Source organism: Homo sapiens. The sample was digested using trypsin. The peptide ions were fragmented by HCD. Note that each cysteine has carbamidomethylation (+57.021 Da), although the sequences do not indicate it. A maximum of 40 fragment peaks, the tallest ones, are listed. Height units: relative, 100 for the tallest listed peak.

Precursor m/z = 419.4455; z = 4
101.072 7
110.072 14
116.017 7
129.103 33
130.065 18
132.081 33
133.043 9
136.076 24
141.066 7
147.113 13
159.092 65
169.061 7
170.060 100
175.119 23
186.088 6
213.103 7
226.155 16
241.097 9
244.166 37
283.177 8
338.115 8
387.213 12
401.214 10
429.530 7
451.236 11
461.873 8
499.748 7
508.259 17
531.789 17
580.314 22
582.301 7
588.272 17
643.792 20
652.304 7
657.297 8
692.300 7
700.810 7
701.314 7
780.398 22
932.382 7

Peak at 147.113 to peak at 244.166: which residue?
That is a gap of 97.053, so it matches proline (P) (residue mass 97.053).

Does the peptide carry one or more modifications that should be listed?
No, there is none to report.

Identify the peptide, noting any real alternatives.
WANQCNYRHSNPK (confidence 0.99)

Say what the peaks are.
- 101.07: imm Q
- 110.07: imm H
- 129.10: y1-H2O
- 133.04: imm C(cam)
- 136.08: imm Y
- 147.11: y1
- 159.09: imm W
- 226.16: y2-H2O
- 244.17: y2
- 451.24: y7++
- 499.75: y8-NH3++
- 508.26: y8++
- 582.30: y5
- 588.27: y9++
- 643.79: y10-NH3++
- 652.30: y10++
- 700.81: y11-NH3++
- 701.31: y11-NH3++ isotope

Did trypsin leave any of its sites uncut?
After R8; 1 in total.

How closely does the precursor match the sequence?
Expected m/z 419.4443; deviation +2.9 ppm.

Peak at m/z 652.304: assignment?
m/z 652.304 is y10++: the last 10 residues (QCNYRHSNPK), charge 2+.

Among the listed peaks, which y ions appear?
y1, y2, y5, y7, y8, y9 and y10.